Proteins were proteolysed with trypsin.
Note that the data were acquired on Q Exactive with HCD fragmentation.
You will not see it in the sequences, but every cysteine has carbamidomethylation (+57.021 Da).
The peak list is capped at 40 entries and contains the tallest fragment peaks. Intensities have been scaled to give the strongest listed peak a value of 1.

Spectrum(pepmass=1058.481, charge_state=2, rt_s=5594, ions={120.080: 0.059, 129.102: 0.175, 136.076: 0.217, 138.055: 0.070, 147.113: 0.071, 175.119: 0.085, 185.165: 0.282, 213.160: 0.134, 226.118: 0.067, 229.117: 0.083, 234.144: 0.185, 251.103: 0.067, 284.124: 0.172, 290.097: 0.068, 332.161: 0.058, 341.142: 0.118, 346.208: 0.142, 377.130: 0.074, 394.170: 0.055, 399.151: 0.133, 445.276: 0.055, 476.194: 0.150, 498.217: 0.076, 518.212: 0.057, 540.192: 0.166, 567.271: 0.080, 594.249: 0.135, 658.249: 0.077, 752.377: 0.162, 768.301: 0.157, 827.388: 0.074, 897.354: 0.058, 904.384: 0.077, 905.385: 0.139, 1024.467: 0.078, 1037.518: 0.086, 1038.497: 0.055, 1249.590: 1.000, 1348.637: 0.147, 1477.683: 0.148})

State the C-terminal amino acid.
Lysine, K.

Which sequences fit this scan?
* YSSSDVEVPDGEVCFVAQK | almost certain

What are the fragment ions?
147.113 is y1 | 346.208 is y3 | 445.276 is y4 | 752.377 is y6 | 1037.518 is y9 | 1249.590 is y11 | 1348.637 is y12 | 1477.683 is y13 | 251.103 is b2 | 540.192 is b5 | 768.301 is b7 | 129.102 is y1-H2O | 229.117 is int. VE | 290.097 is int. SSD | 377.130 is int. SSSD | 399.151 is int. PDGE | 498.217 is int. PDGEV | 658.249 is int. PDGEVC | 120.080 is imm(F) | 136.076 is imm(Y)

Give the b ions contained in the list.
b2, b5 and b7.

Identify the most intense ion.
The identity of the m/z 1249.590 peak is y11: the last 11 residues (PDGEVCFVAQK), charge 1+.

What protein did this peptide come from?
Chloroplast chaperonin 10 (D9Q98_005957, A0A9D4TWK8), residues 123 to 141.